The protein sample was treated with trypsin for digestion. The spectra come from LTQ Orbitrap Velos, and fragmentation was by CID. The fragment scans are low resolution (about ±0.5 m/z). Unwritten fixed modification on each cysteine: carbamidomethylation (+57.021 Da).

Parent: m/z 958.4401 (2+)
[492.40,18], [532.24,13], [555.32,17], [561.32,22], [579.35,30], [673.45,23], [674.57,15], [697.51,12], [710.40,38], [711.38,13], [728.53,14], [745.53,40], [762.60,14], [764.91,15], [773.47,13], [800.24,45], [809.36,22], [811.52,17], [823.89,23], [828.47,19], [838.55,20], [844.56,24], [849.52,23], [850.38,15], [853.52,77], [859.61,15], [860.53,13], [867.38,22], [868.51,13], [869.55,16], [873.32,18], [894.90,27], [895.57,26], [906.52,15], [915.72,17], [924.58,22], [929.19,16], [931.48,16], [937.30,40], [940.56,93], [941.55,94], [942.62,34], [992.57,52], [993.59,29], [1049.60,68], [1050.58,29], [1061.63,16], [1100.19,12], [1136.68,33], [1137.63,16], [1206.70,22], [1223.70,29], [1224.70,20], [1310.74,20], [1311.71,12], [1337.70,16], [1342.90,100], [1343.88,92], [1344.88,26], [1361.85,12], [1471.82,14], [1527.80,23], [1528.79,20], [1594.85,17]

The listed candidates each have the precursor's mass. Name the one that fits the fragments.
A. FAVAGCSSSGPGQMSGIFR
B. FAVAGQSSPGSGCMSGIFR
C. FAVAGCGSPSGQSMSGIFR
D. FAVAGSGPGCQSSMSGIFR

A

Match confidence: 0.99
Labelled peaks:
  492.40 y4+
  579.35 y5+
  710.40 y6+
  711.38 y6+ iso1
  800.24 y16++
  838.55 y7+
  849.52 y17++ or b9-H2O+
  867.38 b9+
  868.51 b9+ iso1
  895.57 y8+
  906.52 b10-H2O+
  924.58 b10+
  992.57 y9+
  993.59 y9+ iso1
  1049.60 y10+
  1050.58 y10+ iso1
  1136.68 y11+
  1137.63 y11+ iso1
  1206.70 b13+
  1223.70 y12+
  1224.70 y12+ iso1
  1310.74 y13+
  1311.71 y13+ iso1
  1337.70 b14+
  1527.80 y15+
  1528.79 y15+ iso1
  1594.85 b17+